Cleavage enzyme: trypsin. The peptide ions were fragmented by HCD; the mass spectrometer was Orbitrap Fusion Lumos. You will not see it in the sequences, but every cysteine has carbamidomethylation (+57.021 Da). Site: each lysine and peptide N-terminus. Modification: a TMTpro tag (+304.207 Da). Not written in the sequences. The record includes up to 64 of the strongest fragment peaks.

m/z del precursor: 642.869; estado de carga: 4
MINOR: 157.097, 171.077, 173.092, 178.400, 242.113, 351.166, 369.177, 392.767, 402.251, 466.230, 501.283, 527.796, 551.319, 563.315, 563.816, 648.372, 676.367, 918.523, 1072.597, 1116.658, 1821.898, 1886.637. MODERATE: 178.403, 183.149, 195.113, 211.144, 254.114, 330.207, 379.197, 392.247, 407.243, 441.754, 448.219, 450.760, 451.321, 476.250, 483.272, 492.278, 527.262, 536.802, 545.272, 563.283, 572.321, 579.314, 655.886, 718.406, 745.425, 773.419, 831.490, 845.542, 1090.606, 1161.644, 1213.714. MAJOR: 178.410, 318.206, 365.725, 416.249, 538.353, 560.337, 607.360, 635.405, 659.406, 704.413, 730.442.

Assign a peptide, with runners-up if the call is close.
SPAVATSTAAPPPPSSPLPSK
How sure: 0.99
Alternatives: n/a

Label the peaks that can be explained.
y1+ +K = 451.321; y2+ +S = 538.353; y3+ +P = 635.405; y3++ = 318.206; y5+ +PL = 845.542; y8+ +PSS = 1116.658; y9+ +P = 1213.714; y9++ = 607.360; y10++ +P = 655.886; y11++ +P = 704.413; b1+ +S = 392.247; b3+ +PA = 560.337; b4+ +V = 659.406; b5+ +A = 730.442; b6+ +T = 831.490; b7+ +S = 918.523; b9+ +TA = 1090.606; b10+ +A = 1161.644; b9-H2O+ = 1072.597; AT internal = 173.092; PL-CO internal = 183.149; PP internal = 195.113; PL internal = 211.144; PPSS internal = 369.177; PPPS internal = 379.197; PPPSS internal = 466.230; PPPPS internal = 476.250; PPPPSS internal = 563.283; PPSSPL internal = 579.314

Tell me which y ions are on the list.
y1, y2, y3, y5, y8, y9, y10 and y11.

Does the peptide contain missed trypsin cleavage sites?
There are none.

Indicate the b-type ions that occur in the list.
b1, b3, b4, b5, b6, b7, b9 and b10.